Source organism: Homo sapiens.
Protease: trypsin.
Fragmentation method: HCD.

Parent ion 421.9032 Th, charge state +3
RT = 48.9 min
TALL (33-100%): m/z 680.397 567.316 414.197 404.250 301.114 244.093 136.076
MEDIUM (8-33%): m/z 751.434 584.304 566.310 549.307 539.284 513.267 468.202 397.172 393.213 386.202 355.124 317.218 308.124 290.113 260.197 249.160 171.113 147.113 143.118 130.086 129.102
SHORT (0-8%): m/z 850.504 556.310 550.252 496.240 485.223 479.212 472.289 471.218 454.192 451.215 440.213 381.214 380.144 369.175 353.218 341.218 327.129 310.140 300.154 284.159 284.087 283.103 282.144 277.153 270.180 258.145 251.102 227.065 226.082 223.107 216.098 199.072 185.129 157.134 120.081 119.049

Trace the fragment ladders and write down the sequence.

The 3+ precursor ion, m/z 421.9032, has neutral mass 1262.688 Da.

Here is the y series, read from the C-terminus and starting from water plus a proton (19.018):
y1 147.113: +128.095 = K
y2 260.197: +113.084 = L/I
y3 317.218: +57.021 = G
y4 404.250: +87.032 = S
y5 567.316: +163.066 = Y
y6 680.397: +113.081 = L/I
y7 751.434: +71.037 = A
y8 850.504: +99.070 = V
Spacing between the final y ion and MH+: 413.19 = residues not identified by this step

Series: b; read from: N-terminus; start: a proton (1.007):
b2 244.093: +243.086 = a gap that may be D + Q, or E + N, or G + W (this step gives no order)
b3 301.114: +57.021 = G
b4 414.197: +113.083 = L/I
b5 513.267: +99.070 = V
b6 584.304: +71.037 = A

These steps get as far as [243.086 Da]GLVALYSGLK, leaving the gaps open. Each L may be isoleucine.

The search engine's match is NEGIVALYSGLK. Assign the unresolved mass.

- NE: calculated 243.086, observed 243.086
The whole peptide comes to 1262.687 Da, against 1262.688 measured.

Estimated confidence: firm, 99%
Fragment assignments:
y5 567.316
y4 404.250
immonium Y 136.076
b3 301.114
y6 680.397
b2 244.093
b4 414.197
y3 317.218
y1 147.113
y7 751.434
int(YSG-H2O) 290.113
y1-H2O 129.102
a4 386.202
int(LY-CO) 249.160
b5 513.267
int(GI-CO) 143.118
int(YSG) 308.124
y1-NH3 130.086
int(GI) 171.113
y5-H2O 549.307
y2 260.197
b6 584.304
b4-NH3 397.172
b2-H2O 226.082
int(AL-CO) 157.134
a2 216.098
b5-NH3 496.240
y5++ 284.159
a6 556.310
int(YS) 251.102
int(GIV) 270.180
b3-NH3 284.087
y8 850.504
int(EGI) 300.154
int(GIVA) 341.218
int(AL) 185.129
int(SGL) 258.145
b3-H2O 283.103
int(LY) 277.153
int(YS-CO) 223.107
b2-NH3 227.065
int(EGI-H2O) 282.144